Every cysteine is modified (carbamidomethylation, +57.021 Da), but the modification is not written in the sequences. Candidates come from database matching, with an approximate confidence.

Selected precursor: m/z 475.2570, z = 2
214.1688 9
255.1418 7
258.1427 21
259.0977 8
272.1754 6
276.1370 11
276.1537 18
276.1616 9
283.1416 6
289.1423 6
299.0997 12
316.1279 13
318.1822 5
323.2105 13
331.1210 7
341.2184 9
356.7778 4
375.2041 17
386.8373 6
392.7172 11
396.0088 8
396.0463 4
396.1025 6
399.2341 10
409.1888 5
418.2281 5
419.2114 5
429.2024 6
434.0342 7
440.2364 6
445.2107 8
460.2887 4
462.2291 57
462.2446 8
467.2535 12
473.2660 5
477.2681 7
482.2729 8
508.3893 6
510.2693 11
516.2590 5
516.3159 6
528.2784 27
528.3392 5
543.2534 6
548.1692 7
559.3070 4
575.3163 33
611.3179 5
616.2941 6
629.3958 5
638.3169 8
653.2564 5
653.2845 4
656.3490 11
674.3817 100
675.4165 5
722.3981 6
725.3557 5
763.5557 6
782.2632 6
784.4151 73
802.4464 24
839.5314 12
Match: FQVLWEK, 0.99
Formula: C47H68N10O11
Calculated monoisotopic mass: 948.5069 Da
Error: -7.8 ppm
Matched intensity: 49%
Bonds covered: 5 of 6
Taxon: Bos taurus
Precursor neutral mass: 948.499 Da
Stretches of unproven order: E6-K7
Fragment annotation: {"y2-H2O": 258.1427, "b2": 276.1370, "y2": 276.1537, "int. WE": 316.1279, "int. QVL": 341.2184, "b3": 375.2041, "y6-H2O^2": 392.7172, "int. VLW": 399.2341, "y3-NH3": 445.2107, "y3": 462.2291, "int. VLWE": 528.2784, "y4": 575.3163, "b5-H2O": 656.3490, "y5": 674.3817, "y6": 802.4464}

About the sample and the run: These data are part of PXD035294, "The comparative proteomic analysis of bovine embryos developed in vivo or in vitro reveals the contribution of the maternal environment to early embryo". The analysed material came from Bos taurus. The study compares the proteome of bovine embryos developed in vivo (recovered from superovulated, inseminated donors) with embryos produced in vitro, to assess the maternal contribution to early development. Pools of 4 grade-1 embryos at five stages (4-6 cell, 8-12 cell, morula, compact morula, blastocyst) were analysed by label-free quantitative nanoLC-MS/MS, with 3-4 pools per origin and stage. Sample conditions: material: pool of 4 embryos; time: 8-12 cell stage. The digesting enzyme was trypsin. The mass spectrometer was timsTOF.